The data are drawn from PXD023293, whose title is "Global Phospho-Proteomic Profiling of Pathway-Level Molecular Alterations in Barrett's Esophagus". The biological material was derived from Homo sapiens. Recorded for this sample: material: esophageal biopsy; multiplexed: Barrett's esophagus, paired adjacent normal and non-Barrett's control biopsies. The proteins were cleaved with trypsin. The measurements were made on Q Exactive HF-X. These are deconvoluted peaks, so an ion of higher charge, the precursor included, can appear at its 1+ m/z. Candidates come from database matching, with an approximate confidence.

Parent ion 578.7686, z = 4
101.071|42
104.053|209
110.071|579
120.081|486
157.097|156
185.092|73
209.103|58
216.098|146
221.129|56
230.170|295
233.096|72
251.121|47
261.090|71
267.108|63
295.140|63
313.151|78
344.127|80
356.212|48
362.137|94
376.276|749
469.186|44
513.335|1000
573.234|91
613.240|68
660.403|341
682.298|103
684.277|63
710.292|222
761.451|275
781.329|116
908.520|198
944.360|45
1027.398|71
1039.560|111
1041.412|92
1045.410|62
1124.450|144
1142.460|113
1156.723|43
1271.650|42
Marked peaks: Imm-Q 101.071, Imm-M 104.053, Imm-H 110.071, Imm-F 120.081, a2 157.097, b2 185.092, int. HA 209.103, int. SQ 216.098, whole tag 230.170, int. TM 233.096, int. ME 261.090, int. EH 267.108, b3-H2O 295.140, b3 313.151, int. MET-H2O 344.127, int. MET 362.137, y1 376.276, int. MEHA 469.186, y2 513.335, b5 573.234, y3 660.403, a6 682.298, b6 710.292, y4 761.451, b7 781.329, y5 908.520, y6 1039.560, b9 1041.412, b10-H2O 1124.450, b10 1142.460, y8 1271.650
Match: PSQMEHAMETMMFTFHK[TMT6plex] (99%)
Modified residues: a TMT 6/10/11-plex tag on K17
Calculated monoisotopic mass: 2311.0461 Da
Error: -0.3 ppm
Bonds covered: 13 of 16
From protein: Protein S100-A10 (S100A10, P60903)
Taxon: Homo sapiens
Order not shown by the fragments: P1-S2, M4-E5, M8-E9